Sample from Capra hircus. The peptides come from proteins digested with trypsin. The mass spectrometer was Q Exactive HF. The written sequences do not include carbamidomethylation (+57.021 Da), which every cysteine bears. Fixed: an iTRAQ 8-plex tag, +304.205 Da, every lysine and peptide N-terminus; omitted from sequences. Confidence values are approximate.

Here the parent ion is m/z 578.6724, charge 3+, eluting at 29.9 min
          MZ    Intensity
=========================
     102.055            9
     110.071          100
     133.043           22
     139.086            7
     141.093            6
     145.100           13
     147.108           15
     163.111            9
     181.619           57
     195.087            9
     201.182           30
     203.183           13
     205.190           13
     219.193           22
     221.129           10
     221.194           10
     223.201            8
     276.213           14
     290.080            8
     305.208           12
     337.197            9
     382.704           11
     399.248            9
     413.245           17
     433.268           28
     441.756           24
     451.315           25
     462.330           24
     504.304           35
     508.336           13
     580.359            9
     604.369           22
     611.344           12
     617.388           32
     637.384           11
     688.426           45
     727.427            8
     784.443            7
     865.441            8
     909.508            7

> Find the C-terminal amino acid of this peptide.
K, lysine.

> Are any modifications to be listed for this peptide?
No, nothing to report.

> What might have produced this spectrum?
QALAHGLQCK
Probability: 0.90

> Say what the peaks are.
imm. H: 110.071
imm. C(cam): 133.043
int HG: 195.087
whole tag: 305.208
b5^2: 413.245
b1: 433.268
b6^2: 441.756
y1: 451.315
b2: 504.304
y2: 611.344
b3: 617.388
b4: 688.426
y5: 909.508

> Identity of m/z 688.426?
The ion b4 accounts for m/z 688.426: the first 4 residues (QALA), charge 1+.

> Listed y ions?
y1, y2 and y5.

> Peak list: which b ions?
b1, b2, b3, b4, b5 and b6.

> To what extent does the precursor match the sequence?
The error is +4.9 ppm relative to the theoretical m/z of 578.6695.